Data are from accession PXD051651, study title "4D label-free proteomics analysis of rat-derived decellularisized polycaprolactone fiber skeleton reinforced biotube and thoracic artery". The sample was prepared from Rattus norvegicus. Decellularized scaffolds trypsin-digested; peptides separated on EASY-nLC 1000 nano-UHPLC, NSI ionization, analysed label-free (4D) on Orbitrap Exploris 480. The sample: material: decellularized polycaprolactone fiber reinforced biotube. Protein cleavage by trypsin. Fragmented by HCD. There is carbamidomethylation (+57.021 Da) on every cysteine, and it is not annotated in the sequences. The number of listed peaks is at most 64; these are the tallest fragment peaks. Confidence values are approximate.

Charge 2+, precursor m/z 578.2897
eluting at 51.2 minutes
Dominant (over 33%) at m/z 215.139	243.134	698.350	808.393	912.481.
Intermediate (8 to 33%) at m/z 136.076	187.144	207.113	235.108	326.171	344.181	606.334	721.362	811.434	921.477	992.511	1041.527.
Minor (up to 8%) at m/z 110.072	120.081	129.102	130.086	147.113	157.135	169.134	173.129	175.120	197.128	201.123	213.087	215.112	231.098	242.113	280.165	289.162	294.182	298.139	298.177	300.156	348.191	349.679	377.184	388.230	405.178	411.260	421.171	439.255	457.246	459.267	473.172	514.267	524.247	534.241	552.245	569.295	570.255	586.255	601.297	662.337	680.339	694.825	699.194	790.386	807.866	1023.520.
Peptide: YAISDFAVGGR
Certainty: high, 90%
Chemical formula: C52H78N14O16; Monoisotopic mass: 1154.5720 Da; Bonds covered: 9 of 10; From protein: Laminin subunit gamma-1 (Lamc1, F1MAA7); Termini: one end was not made by the enzyme; Order not shown by the fragments: none
Assigned peaks:
120.081 imm F
136.076 imm Y
175.120 y1+
207.113 a2+
215.112 y2-NH3+
235.108 b2+
289.162 y3+
348.191 b3+
388.230 y4+
421.171 internal-SDFA
459.267 y5+
606.334 y6+
721.362 y7+
790.386 y8-H2O+
808.393 y8+
921.477 y9+
992.511 y10+